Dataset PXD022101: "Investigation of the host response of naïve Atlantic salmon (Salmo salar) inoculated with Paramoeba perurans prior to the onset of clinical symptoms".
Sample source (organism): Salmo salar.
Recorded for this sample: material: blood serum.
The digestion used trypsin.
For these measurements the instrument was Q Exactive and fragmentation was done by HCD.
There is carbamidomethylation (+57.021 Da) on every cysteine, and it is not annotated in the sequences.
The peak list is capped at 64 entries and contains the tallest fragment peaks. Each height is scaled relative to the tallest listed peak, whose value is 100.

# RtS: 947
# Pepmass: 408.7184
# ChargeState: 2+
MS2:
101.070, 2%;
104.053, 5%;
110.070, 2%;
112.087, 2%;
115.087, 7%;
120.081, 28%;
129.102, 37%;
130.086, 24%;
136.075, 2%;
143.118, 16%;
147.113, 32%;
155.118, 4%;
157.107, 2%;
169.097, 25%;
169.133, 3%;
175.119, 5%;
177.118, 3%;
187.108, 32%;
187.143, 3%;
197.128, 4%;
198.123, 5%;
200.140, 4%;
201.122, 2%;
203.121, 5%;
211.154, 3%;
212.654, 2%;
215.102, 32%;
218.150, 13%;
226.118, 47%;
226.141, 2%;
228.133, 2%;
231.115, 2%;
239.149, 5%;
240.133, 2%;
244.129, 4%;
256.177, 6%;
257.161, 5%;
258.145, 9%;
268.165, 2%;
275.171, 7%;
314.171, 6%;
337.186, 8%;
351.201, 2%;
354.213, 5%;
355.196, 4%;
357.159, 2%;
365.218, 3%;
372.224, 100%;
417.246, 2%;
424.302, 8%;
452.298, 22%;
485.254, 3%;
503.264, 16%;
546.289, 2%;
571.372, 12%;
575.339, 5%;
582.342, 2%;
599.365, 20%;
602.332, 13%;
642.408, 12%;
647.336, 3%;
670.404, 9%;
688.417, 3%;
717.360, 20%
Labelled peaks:
| m/z | ion |
|---|---|
| 101.07 | imm Q |
| 104.05 | imm M |
| 129.10 | y1-H2O |
| 130.09 | y1-NH3 |
| 147.11 | y1 |
| 187.11 | a2 |
| 198.12 | PQ-CO internal |
| 203.12 | VM-CO internal |
| 215.10 | b2 |
| 226.12 | PQ internal |
| 231.12 | VM internal |
| 257.16 | y2-H2O |
| 258.15 | y2-NH3 |
| 275.17 | y2 |
| 314.17 | b3 |
| 354.21 | y3-H2O |
| 355.20 | y3-NH3 |
| 357.16 | MPQ internal |
| 372.22 | y3 |
| 485.25 | y4-H2O |
| 503.26 | y4 |
| 602.33 | y5 |
| 717.36 | y6 |
Top candidate: VDVMPQK
Match confidence: confident, 99%
Modifications: none | Calculated mass: 815.4211 Da | Mass error: +1.4 ppm | Backbone bonds with an ion: 6 of 6 | Observed mass: 815.422 Da | Specificity: one end was not made by the enzyme | Order not fixed by the main ion series: none